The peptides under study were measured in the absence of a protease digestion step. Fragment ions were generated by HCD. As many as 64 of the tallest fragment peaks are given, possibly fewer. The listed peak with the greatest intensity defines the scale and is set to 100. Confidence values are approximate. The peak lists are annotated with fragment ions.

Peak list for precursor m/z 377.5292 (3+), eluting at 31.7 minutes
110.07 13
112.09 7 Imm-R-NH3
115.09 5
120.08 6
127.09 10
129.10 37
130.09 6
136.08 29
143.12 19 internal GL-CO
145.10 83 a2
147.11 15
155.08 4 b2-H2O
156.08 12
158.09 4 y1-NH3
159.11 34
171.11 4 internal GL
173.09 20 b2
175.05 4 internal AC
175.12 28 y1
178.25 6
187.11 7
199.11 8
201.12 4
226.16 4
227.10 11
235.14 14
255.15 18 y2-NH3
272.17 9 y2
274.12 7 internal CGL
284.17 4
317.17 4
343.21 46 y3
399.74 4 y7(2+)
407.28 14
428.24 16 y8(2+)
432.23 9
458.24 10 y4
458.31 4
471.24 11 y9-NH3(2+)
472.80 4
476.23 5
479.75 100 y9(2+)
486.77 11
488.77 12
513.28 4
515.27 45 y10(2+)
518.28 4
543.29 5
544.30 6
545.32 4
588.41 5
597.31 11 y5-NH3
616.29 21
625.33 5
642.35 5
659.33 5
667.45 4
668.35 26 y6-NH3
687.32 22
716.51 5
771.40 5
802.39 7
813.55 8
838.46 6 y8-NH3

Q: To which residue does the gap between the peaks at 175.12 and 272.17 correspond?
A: Subtraction gives 97.05, which matches the residue mass of proline (P) (97.05).

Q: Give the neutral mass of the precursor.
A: 1129.566 Da, from (m/z − 1.00728) × 3.

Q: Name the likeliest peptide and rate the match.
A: TACGLARDAPR, 0.99

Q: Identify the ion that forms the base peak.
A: The peak at m/z 479.75 is the ion y9(2+), which here means the last 9 residues (CGLARDAPR), charge 2+.

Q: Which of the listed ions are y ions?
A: y1, y2, y3, y4, y7, y8, y9 and y10.

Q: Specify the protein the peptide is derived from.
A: Pancreatic progenitor cell differentiation and proliferation factor (PPDPF, Q9H3Y8), residues 88 to 98.

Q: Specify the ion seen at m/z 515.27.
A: The ion observed at m/z 515.27 is y10(2+). It represents the last 10 residues (ACGLARDAPR), charge 2+.